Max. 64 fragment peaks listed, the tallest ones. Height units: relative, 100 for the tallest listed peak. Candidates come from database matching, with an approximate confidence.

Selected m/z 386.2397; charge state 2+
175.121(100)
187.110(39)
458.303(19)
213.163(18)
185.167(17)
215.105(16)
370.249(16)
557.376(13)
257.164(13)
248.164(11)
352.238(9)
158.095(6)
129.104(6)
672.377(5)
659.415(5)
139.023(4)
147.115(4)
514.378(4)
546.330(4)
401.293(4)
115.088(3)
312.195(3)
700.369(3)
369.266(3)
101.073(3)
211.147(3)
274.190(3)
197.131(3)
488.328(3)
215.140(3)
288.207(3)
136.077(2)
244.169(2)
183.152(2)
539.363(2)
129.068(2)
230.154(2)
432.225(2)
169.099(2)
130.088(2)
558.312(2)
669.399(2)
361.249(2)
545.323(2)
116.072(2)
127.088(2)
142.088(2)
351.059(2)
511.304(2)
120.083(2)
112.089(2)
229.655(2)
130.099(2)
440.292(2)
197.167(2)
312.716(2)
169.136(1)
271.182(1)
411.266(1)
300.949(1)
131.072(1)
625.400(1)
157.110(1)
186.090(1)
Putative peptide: DVVPLTK (prob. 99%)
Theoretical neutral mass: 770.4538 Da; Share of listed intensity explained: 31%; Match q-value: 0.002; Specificity: one end was not made by the enzyme; Stretches of unproven order: D1-V2
Peak annotations:
y1 147.115
y2 248.164
y3 361.249
y4 458.303
y4^2+ 229.655
y5 557.376
b2 215.105
y1-H2O 129.104
y1-NH3 130.088
y2-H2O 230.154
y4-H2O 440.292
y5-H2O 539.363
a2 187.110
int PLT 312.195
int VPLT 411.266

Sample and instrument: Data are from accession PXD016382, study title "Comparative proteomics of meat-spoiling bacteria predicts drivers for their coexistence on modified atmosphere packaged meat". Recorded for this sample: material: bacterial cells; medium: meat simulation medium; time: exponential growth phase. The protease used was trypsin. Fragment spectra were generated by HCD and measured on Q Exactive HF-X.